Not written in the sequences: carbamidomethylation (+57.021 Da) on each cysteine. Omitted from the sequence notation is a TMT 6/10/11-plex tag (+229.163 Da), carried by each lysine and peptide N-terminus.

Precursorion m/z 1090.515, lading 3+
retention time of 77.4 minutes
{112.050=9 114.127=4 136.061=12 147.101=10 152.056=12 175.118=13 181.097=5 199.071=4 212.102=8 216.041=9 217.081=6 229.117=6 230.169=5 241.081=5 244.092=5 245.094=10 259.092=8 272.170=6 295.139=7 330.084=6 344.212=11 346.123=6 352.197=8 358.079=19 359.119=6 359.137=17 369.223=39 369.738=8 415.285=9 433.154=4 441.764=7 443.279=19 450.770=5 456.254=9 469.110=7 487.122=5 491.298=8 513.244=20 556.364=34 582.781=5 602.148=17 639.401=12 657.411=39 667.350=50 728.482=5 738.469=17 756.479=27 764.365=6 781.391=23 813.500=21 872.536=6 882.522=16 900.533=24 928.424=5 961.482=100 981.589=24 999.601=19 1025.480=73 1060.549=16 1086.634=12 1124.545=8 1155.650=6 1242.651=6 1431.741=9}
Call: NVLTVGSVSSEELDENY[Phospho]VPM[Oxidation]NPNSPPR
Probability: 90%
Next best: NVLTVGSVSS[Phospho]EELDENYVPM[Oxidation]NPNSPPR (prob. 5%)
Positional isomers that this scan does not fully resolve.
Modified residues: phosphorylation on Y17 and oxidation on M20; Elemental formula: C133[13C]4H219N35[15N]O52PS; Intensity explained: 90%; Bonds covered: 19 of 26; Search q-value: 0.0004; Protein: GRB2-associated-binding protein 1 (GAB1, Q13480); Protein's organism: Homo sapiens; Residues the ladder does not order: S10-E12, L13-Y17, P22-N23
Peak labels (best match): 175.118 is y(1), 272.170 is y(2), 369.223 is y(3), 456.254 is y(4), 667.350 is y(6), 781.391 is y(7), 928.424 is y(8), 1025.480 is y(9), 513.244 is y(9)++, 1124.545 is y(10), 344.212 is b(1), 443.279 is b(2), 556.364 is b(3), 657.411 is b(4), 756.479 is b(5), 813.500 is b(6), 900.533 is b(7), 999.601 is b(8), 1086.634 is b(9), 1431.741 is b(12), 352.197 is y(3)-NH3, 764.365 is y(7)-NH3, 961.482 is y(9)-CH4SO, 1060.549 is y(10)-CH4SO, 639.401 is b(4)-H2O, 738.469 is b(5)-H2O, 882.522 is b(7)-H2O, 981.589 is b(8)-H2O, 1155.650 is b(10)-H2O, 415.285 is a(2), 728.482 is a(5), 872.536 is a(7), 199.071 is int(SE-H2O), 212.102 is int(NP), 217.081 is int(SE), 229.117 is int(LD), 241.081 is int(EE-H2O), 244.092 is int(EN), 245.094 is int(PM[Oxidation]), 259.092 is int(EE), 330.084 is int(NY[Phospho]-CO), 346.123 is int(SEE), 358.079 is int(NY[Phospho]), 359.119 is int(DEN), 359.137 is int(PM[Oxidation]N), 433.154 is int(SSEE), 469.110 is int(ENY[Phospho]-H2O), 487.122 is int(ENY[Phospho]), 602.148 is int(DENY[Phospho]), 216.041 is Imm-Y(ph), 230.169 is whole tag

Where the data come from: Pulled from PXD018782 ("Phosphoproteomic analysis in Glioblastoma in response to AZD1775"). The specimen is from Homo sapiens. The sample: strain: patient-derived xenograft line GBM12; material: glioblastoma xenograft tumour tissue; health: glioblastoma; method: TMT5plex labelling. enzyme=trypsin. Fragmentation was carried out by HCD.